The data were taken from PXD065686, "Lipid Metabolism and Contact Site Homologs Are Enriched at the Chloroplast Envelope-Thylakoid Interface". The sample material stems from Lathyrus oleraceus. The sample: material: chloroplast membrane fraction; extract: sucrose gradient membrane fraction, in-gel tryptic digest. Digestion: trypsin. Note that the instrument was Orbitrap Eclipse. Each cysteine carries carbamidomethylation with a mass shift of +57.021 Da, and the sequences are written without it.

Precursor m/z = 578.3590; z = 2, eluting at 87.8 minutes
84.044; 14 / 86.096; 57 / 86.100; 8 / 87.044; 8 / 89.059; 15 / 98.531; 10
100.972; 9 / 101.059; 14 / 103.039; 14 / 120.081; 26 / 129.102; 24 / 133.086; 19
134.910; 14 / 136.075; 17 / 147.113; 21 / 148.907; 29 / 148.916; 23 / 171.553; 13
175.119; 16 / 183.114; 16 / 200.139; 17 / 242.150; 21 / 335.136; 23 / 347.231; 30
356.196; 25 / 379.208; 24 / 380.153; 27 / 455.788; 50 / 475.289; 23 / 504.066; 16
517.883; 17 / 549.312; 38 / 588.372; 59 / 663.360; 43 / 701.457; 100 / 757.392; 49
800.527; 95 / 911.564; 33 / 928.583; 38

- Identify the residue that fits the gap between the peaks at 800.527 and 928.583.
  That is a gap of 128.056, so it matches glutamine (Q) (residue mass 128.059).

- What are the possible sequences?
  GGLQVLLQSIK
Match confidence: 99%
Not ruled out: none found

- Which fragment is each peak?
  - Imm-Q-17, 84.044
- Imm-L/I, 86.096
- y1-18, 129.102
- y1, 147.113
- a3, 200.139
- internal LQ, 242.150
- y3, 347.231
- b4, 356.196
- y8-18^2, 455.788
- y4, 475.289
- y5, 588.372
- y6, 701.457
- y7, 800.527
- y8-17, 911.564
- y8, 928.583